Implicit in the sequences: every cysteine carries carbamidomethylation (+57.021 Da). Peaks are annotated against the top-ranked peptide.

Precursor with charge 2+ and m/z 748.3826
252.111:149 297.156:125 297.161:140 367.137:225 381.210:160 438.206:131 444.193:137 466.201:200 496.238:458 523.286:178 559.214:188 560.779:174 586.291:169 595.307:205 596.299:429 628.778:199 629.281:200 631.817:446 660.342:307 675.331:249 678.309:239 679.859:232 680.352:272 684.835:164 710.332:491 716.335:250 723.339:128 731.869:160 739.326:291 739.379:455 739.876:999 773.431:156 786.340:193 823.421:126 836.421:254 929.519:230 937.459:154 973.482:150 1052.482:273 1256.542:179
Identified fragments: y5 at 523.286; y6 +H at 660.342; y7 +I at 773.431; y9 +GV at 929.519; y13(2+) at 679.859; b2 +HN at 252.111; b3 +D at 367.137; b4 +V at 466.201; b7 +TGV at 723.339; b8 +I at 836.421; b9 +H at 973.482; b10(2+) +F at 560.779; b11(2+) +A at 596.299; b12(2+) +A at 631.817; b13(2+) +S at 675.331; a4 at 438.206; p-18(2+) at 739.379; p-17(2+) at 739.876
Top candidate: HNDVTGVIHFAASK
Estimated confidence: confident
Error: -4.9 ppm
Share of listed intensity explained: 52%
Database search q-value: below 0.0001

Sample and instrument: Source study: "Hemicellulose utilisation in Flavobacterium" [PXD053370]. The biological source of the sample is Flavobacterium sp. F52. Sample conditions: material: whole cells; medium: minimal A medium with glucose. Proteins were cut into peptides with trypsin. The measurements were made on Orbitrap Fusion.